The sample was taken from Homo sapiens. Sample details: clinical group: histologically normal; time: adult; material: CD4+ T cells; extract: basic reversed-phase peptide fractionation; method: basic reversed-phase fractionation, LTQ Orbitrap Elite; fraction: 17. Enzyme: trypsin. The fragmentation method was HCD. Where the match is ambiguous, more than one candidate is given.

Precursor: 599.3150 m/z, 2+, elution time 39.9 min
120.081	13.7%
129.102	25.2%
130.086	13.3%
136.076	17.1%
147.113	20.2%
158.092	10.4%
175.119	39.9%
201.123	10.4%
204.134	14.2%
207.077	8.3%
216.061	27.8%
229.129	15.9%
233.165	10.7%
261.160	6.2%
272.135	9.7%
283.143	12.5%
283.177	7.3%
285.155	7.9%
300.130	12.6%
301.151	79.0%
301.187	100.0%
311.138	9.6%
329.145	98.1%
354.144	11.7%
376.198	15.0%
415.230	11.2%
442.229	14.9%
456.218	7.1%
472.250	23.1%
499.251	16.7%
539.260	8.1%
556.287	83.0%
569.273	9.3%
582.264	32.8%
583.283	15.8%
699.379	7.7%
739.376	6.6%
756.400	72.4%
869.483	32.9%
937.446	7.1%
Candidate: (carb)-GDIIGVQGNPGK (confidence 99%)
Precursor error: +0.4 ppm
Bonds covered: 9 of 11
From protein: Lysine--tRNA ligase (KARS1, Q15046)
Organism: Homo sapiens
Stretches of unproven order: G1-D2, V6-Q7
Annotation: 129.102: y1-H2O; 130.086: y1-NH3; 147.113: y1; 204.134: y2; 216.061: b2; 283.177: y3-H2O; 285.155: GVQ internal; 300.130: QGN internal; 301.151: a3; 301.187: y3; 311.138: b3-H2O; 329.145: b3; 415.230: y4; 442.229: b4; 472.250: y5; 499.251: b5; 583.283: y6-NH3; 699.379: y7; 739.376: y8-NH3; 756.400: y8; 869.483: y9